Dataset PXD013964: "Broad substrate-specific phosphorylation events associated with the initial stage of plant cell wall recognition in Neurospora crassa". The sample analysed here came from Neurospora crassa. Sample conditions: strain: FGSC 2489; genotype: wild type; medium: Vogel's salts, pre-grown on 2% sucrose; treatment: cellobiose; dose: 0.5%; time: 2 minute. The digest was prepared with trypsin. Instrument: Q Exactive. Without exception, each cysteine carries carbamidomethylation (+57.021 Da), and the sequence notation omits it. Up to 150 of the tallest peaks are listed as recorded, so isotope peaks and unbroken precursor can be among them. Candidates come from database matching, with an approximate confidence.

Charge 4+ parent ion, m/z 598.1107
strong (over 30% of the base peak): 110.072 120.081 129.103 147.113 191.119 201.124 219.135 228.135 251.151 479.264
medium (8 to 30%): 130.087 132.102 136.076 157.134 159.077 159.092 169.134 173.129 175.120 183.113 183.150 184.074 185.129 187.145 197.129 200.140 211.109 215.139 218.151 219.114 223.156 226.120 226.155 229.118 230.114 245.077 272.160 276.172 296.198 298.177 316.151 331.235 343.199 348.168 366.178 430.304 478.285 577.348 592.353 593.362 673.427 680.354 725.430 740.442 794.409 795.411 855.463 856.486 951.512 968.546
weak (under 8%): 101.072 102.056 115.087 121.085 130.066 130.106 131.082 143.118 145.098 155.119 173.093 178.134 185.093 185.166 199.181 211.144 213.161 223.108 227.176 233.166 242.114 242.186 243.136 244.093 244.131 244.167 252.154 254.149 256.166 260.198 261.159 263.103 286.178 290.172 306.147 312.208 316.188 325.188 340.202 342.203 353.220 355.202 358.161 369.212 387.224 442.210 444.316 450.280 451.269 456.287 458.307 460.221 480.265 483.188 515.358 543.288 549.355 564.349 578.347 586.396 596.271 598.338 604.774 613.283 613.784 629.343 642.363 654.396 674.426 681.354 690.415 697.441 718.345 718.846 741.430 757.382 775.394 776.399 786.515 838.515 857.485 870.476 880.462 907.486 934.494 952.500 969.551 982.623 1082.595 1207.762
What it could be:
1) HLDLISDIFKPKPVLSAALLAK (0.99)
Calculated mass: 2388.4145 Da
Error: -0.3 ppm
Explained intensity: 42%
Backbone bonds with an ion: 15 of 21
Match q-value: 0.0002
Protein's organism: Neurospora crassa
Neutral mass: 2388.414 Da
Stretches of unproven order: H1-L2, S6-D7, F9-K12, P13-V14
Matched peaks: y1 147.113, y2 218.151, y3 331.235, y4 444.316, y5 515.358, y6 586.396, y7 673.427, y8 786.515, y10 982.623, b2 251.151, b3 366.178, b4 479.264, b5 592.353, b7 794.409, b8 907.486, y1-H2O 129.103, y1-NH3 130.087, y2-H2O 200.140, y2-NH3 201.124, b3-H2O 348.168, a2 223.156, a4 451.269, a5 564.349, internal SAA 230.114, internal LSA-H2O 254.149, internal AAL 256.166, internal LSA 272.160, internal ISD 316.151, internal LDL 342.203, internal LSAA 343.199, imm. H 110.072, imm. F 120.081, imm. F isotope 121.085, y1-H2O isotope 130.106, b2 isotope 252.154, b4 isotope 480.265, b5 isotope 593.362, y7 isotope 674.426, b7 isotope 795.411